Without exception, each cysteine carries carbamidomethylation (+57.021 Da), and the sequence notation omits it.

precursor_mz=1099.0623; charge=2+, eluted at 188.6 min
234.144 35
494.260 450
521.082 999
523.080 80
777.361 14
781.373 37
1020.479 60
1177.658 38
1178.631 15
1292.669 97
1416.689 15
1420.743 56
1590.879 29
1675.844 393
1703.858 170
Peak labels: 234.144: y2, 494.260: y4, 781.373: y7, 1177.658: y11, 1292.669: y12, 1590.879: y15, 777.361: b8, 1020.479: b10, 1703.858: b17
Top candidate: GFMEAAGLKN(+0.98)GLLITADPYSK (prob. 0.90)
Mods: deamidation on N10
Chemical formula: C99H157N23O31S
Calculated mass: 2196.1137 Da
Mass error: -1.6 ppm
Explained intensity: 37%
Bonds covered: 7 of 20
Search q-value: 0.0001
Source protein: Beta-ketoacyl-acyl-carrier-protein synthase I (PP_4379, Q88ES4)
Residues: 126-146
Taxon: Pseudomonas putida
Stretches of unproven order: G1-A6, G7-L8, G11-I14, T15-D17, P18-Y19, S20-K21

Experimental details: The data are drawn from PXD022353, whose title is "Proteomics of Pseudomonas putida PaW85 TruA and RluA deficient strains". The material is from Pseudomonas putida KT2440. Conditions of this sample: strain: PaW85 (KT2440 isogenic); material: whole cells; genotype: wild type; medium: M9 glucose + casamino acids; time: mid-log phase. Proteolysis was carried out with trypsin. Mass spectrometer: LTQ Orbitrap XL.